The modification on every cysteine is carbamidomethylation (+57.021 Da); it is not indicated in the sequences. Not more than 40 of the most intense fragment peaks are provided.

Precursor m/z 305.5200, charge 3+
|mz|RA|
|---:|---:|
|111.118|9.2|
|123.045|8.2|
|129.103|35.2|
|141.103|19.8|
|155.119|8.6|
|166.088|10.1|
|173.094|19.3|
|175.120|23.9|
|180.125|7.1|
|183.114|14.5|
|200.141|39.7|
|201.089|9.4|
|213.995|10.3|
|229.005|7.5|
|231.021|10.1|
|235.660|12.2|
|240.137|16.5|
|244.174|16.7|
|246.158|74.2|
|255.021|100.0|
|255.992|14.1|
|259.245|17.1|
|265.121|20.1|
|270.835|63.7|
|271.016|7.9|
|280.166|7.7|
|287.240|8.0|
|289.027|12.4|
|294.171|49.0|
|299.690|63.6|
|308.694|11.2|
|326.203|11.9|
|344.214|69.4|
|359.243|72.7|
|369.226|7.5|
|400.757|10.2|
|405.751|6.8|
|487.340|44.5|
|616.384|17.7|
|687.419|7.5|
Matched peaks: 173.094 is internal AE-CO | 175.120 is y1 | 180.125 is y3(2+) | 200.141 is a2 | 201.089 is internal AE | 235.660 is y4-NH3(2+) | 244.174 is y4(2+) | 246.158 is y2 | 299.690 is y5-H2O(2+) | 308.694 is y5(2+) | 344.214 is y6(2+) | 359.243 is y3 | 400.757 is y7(2+) | 487.340 is y4 | 616.384 is y5 | 687.419 is y6
Candidate: NLAEKLAR
ID confidence: confident, 99%
Theoretical neutral mass: 913.5345 Da | Error: +4.0 ppm | Share of listed intensity explained: 51% | Organism: Homo sapiens | Observed mass: 913.538 Da

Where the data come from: This sample is of Homo sapiens origin. Protein cleavage by trypsin. For these spectra the fragmentation method was HCD.